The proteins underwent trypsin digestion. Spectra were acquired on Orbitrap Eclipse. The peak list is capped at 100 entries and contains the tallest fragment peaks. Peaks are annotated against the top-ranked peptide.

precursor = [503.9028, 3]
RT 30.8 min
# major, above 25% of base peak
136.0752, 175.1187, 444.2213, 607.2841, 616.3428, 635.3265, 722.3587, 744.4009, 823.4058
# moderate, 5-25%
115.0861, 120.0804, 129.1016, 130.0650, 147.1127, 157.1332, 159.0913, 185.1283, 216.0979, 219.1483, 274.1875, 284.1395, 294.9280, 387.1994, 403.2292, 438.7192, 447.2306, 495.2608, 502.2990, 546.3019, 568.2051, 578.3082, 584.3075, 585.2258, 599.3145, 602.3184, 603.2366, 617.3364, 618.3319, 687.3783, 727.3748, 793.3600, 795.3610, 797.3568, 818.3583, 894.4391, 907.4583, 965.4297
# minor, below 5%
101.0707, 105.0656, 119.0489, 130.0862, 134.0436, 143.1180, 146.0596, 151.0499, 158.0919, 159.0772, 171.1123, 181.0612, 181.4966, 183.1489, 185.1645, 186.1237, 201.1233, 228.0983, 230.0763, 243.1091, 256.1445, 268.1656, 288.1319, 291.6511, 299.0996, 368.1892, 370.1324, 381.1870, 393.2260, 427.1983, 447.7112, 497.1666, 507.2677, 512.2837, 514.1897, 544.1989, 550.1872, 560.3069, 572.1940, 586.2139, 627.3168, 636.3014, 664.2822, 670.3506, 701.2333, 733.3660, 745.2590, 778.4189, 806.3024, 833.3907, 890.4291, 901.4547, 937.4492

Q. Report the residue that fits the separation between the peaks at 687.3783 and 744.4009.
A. Subtraction gives 57.0226, which matches the residue mass of glycine (G) (57.0215).

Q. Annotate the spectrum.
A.
  175.1187 y1
  274.1875 y2
  403.2292 y3
  502.2990 y4
  616.3428 y5
  687.3783 y6
  744.4009 y7
  907.4583 y8
  216.0979 b2
  603.2366 b6
  158.0919 y1-NH3
  599.3145 y5-NH3
  670.3506 y6-NH3
  727.3748 y7-NH3
  890.4291 y8-NH3
  514.1897 b5-H2O
  585.2258 b6-H2O
  586.2139 b6-NH3
  806.3024 b8-NH3
  243.1091 internal-GAN
  101.0707 Q immonium
  136.0752 Y immonium

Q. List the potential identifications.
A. SQNDSAYGANVEVR - secure
Probable second peptide in the scan: KVASSGSPWYGPDR (3+), giving y3 387.1994, y4 444.2213, y5 607.2841, y6 793.3600